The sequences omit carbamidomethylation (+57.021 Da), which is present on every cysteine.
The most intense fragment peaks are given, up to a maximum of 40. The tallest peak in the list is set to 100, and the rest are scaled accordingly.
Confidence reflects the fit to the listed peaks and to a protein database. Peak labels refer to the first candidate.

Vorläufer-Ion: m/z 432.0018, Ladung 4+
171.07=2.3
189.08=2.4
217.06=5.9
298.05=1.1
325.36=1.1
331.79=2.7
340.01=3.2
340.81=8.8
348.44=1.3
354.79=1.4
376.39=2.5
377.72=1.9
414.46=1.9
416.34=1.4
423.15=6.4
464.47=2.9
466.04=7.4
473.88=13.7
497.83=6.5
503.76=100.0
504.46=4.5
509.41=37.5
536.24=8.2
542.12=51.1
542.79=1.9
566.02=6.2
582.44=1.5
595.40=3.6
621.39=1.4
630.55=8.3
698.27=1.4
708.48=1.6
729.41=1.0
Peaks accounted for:
y8(2+): 473.88
y9(2+): 509.41
y10(2+): 566.02
y11(2+): 630.55
y12(3+): 466.04
y13(3+): 503.76
y14(3+): 542.12
b2: 217.06
b5: 595.40
b6: 708.48
y14-H2O(3+): 536.24
a2: 189.08
Peptide candidates:
1. TDIK[+8.0142]EIADK[+8.0142]IEQGIK[+8.0142]: very strong, 99%
Modifications: a heavy SILAC label on K4, a heavy SILAC label on K9 and a heavy SILAC label on K15
Chemical formula: C56[13C]18H129N13[15N]6O26
Calculated monoisotopic mass: 1723.9782 Da
Explained intensity: 81%
Cleavages seen: 7 of 14
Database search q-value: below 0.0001
From protein: ATP-dependent 6-phosphofructokinase (pfkA, A6QHN3)
Neutral mass: 1723.978 Da
Order taken from the database: D8-K15

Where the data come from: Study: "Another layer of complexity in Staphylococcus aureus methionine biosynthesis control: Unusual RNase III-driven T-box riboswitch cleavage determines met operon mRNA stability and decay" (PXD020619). Taxon: Staphylococcus aureus subsp. aureus str. Newman. The study examines how a T-box riboswitch and RNase III/RNase J-mediated RNA decay control the methionine biosynthesis operon metICFE-mdh in Staphylococcus aureus. For proteomics, bacteria grown in chemically defined medium without methionine were given methionine and sampled over time, both for label-free protein quantification and for protein half-life determination by a SILAC-style heavy/light arginine and lysine medium switch. Sample details: strain: Newman; material: cells; medium: chemically defined medium without methionine; treatment: methionine addition after methionine deprivation; dose: 10 mM methionine. Protein cleavage by trypsin. Fragment m/z values are accurate only to about 0.5.